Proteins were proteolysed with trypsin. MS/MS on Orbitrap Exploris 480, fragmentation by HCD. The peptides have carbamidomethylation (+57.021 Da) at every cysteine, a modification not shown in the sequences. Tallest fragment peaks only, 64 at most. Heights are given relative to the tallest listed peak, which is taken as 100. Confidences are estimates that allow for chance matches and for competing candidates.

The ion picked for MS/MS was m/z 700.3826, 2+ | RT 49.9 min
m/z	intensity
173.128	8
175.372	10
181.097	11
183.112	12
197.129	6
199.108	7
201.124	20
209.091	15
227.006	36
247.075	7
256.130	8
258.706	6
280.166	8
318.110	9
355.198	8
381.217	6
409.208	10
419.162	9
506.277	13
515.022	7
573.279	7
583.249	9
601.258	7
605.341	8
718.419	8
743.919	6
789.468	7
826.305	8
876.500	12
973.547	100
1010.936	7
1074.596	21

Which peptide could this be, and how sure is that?
EPVTPSALVLMSR 99%

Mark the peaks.
506.277 is y4, 605.341 is y5 +V, 718.419 is y6 +L, 789.468 is y7 +A, 876.500 is y8 +S, 973.547 is y9 +P, 1074.596 is y10 +T, 209.091 is b2-H2O, 409.208 is b4-H2O, 199.108 is a2, 173.128 is internal VT-CO, 183.112 is internal VT-H2O, 197.129 is internal PV, 201.124 is internal VT, 256.130 is internal PSA